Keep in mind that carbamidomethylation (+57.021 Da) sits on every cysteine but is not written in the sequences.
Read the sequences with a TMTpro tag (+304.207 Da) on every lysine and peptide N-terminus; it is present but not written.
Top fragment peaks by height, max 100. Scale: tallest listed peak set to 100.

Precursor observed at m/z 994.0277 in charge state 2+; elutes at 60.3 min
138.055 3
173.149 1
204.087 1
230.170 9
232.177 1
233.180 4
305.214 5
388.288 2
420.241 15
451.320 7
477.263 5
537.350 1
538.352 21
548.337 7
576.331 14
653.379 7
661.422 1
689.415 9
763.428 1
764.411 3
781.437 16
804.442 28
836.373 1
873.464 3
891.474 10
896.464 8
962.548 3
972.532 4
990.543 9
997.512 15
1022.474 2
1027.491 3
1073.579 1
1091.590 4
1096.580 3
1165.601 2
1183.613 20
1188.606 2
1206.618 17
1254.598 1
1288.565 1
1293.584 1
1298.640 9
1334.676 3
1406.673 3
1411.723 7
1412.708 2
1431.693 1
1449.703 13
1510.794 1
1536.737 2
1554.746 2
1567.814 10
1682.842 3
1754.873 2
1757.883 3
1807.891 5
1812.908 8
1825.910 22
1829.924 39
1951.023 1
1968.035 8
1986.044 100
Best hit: DGVLDSVTDQDSK
How sure: 0.99
Precursor mass error: +0.3 ppm
Explained intensity: 55%
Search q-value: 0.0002
Ion assignments: y1 at 451.320, y2 at 538.352, y3 at 653.379, y4 at 781.437, y5 at 896.464, y6 at 997.512, y7 at 1096.580, y8 at 1183.613, y9 at 1298.640, y10 at 1411.723, y11 at 1510.794, y12 at 1567.814, b1 at 420.241, b2 at 477.263, b3 at 576.331, b4 at 689.415, b5 at 804.442, b6 at 891.474, b7 at 990.543, b8 at 1091.590, b9 at 1206.618, b10 at 1334.676, b11 at 1449.703, b12 at 1536.737, y4-H2O at 763.428, y4-NH3 at 764.411, y8-H2O at 1165.601, b6-H2O at 873.464, b7-H2O at 972.532, b8-H2O at 1073.579, b9-H2O at 1188.606, b11-H2O at 1431.693, a3 at 548.337, a4 at 661.422, a7 at 962.548, cleaved tag at 305.214

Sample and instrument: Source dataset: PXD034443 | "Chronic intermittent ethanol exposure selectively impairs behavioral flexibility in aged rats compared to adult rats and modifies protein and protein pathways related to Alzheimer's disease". Origin (species): Rattus norvegicus. Experimental condition: material: hippocampus; time: young adult (8 weeks old at start); tmt mix: ethanol gavage and water gavage rats; fraction: 14. The protease used was trypsin. Run on Q Exactive HF.